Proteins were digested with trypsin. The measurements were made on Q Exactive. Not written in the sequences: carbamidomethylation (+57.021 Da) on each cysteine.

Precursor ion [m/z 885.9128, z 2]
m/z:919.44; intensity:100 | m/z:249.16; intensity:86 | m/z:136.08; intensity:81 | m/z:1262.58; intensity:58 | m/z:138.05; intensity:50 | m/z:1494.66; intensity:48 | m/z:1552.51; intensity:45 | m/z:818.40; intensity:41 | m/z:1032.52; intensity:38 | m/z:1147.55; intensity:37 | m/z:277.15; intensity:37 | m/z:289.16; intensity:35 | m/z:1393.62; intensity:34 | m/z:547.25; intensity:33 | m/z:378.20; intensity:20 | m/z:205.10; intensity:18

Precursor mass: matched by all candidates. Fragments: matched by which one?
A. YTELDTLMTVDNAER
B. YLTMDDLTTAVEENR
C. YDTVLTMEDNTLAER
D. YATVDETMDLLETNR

B
Counting the matched b and y ions gives 0 for A, 11 for B, 1 for C and 1 for D.

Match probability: 0.99
Annotated peaks: 136.08 [immonium Y]; 249.16 [a2]; 277.15 [b2]; 289.16 [y2]; 378.20 [b3]; 547.25 [y4]; 818.40 [y7]; 919.44 [y8]; 1032.52 [y9]; 1147.55 [y10]; 1262.58 [y11]; 1393.62 [y12]; 1494.66 [y13]